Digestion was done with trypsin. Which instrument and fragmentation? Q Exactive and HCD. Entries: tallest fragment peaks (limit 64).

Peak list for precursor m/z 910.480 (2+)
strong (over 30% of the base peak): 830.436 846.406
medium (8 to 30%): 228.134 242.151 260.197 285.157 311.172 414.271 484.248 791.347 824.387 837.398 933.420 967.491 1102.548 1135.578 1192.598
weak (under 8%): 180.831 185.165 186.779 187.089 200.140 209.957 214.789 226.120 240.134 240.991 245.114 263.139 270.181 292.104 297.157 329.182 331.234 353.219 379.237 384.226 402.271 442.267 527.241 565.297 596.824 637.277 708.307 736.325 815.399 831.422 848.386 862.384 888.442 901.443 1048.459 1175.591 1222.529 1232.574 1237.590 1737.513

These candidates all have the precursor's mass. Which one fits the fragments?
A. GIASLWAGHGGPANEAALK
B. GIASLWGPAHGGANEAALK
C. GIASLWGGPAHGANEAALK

Candidate B, GIASLWGPAHGGANEAALK. Matched b and y ions: 8 for A, 12 for B and 9 for C.

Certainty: 0.99
Labelled peaks: y9 = 830.44, y13 = 1192.60, y10 = 967.49, y12 = 1135.58, b3 = 242.15, a5 = 414.27, y10 2+ = 484.25, y2 = 260.20, b4-H2O = 311.17, b13 = 1175.59, b4 = 329.18, internal GPA = 226.12, y4 = 402.27, b5 = 442.27, y3 = 331.23